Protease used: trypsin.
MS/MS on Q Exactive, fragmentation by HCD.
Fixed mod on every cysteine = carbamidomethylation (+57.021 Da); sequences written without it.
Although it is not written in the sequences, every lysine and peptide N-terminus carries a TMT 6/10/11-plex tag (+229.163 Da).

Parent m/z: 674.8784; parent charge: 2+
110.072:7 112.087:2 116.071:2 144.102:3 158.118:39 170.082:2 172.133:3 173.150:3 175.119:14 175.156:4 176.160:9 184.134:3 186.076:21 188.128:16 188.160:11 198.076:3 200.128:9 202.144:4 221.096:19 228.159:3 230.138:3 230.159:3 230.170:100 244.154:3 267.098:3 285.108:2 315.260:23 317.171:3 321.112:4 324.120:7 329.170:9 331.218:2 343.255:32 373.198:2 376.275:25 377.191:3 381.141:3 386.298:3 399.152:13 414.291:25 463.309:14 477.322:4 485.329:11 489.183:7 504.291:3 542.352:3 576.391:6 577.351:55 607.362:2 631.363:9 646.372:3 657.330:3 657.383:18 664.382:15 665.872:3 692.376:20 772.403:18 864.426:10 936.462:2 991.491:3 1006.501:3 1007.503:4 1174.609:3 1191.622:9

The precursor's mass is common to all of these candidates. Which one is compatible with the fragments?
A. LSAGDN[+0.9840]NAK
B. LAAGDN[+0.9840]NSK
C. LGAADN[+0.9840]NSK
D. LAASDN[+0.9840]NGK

(B)
Counting the matched b and y ions gives 3 for A, 12 for B, 9 for C and 6 for D.

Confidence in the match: confident
Matched peaks: 230.170 -> whole tag, 315.260 -> a1, 343.255 -> b1, 376.275 -> y1, 386.298 -> a2, 414.291 -> b2, 463.309 -> y2, 485.329 -> b3, 542.352 -> b4, 577.351 -> y3, 657.383 -> b5, 665.872 -> parent-H2O(2+), 692.376 -> y4, 772.403 -> b6, 864.426 -> y6, 1006.501 -> y8, 1007.503 -> y8+i